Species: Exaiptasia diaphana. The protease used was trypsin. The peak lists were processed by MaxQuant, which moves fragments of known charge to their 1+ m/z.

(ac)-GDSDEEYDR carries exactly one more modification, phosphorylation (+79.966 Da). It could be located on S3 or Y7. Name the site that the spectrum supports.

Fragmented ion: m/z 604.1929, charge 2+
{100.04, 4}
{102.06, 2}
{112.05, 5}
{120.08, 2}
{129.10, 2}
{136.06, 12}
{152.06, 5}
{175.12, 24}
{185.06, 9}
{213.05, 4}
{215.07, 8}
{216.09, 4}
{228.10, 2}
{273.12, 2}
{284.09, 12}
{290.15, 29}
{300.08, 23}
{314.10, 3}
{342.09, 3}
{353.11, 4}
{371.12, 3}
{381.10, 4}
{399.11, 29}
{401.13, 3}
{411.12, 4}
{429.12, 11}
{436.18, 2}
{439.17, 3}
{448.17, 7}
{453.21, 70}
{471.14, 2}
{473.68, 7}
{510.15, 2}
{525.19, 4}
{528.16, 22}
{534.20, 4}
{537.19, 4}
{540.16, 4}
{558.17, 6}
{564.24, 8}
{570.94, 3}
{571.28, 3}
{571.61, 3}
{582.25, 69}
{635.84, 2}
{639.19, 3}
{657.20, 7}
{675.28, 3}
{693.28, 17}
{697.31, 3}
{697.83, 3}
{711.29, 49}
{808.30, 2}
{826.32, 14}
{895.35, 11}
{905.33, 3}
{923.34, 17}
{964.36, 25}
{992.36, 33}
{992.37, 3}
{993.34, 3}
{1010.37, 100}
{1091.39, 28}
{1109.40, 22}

For y3+ at 453.21, y4+ at 582.25 and y5+ at 711.29, S3 gives a match and placement on Y7 gives none. The answer is S3, corresponding to (ac)-GDS(ph)DEEYDR.

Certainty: high, 99%
Fragment annotation:
| m/z | ion |
|---|---|
| 175.12 | y1+ |
| 290.15 | y2+ |
| 453.21 | y3+ |
| 582.25 | y4+ |
| 711.29 | y5+ |
| 826.32 | y6+ |
| 100.04 | b1+ |
| 215.07 | b2+ |
| 273.12 | y2-NH3+ |
| 436.18 | y3-NH3+ |
| 564.24 | y4-H2O+ |
| 693.28 | y5-H2O+ |
| 808.30 | y6-H2O+ |
| 895.35 | y7-H3PO4+ |
| 448.17 | y7-H3PO4++ |
| 1010.37 | y8-H3PO4+ |
| 284.09 | b3-H3PO4+ |
| 399.11 | b4-H3PO4+ |
| 528.16 | b5-H3PO4+ |
| 657.20 | b6-H3PO4+ |
| 102.06 | imm(E) |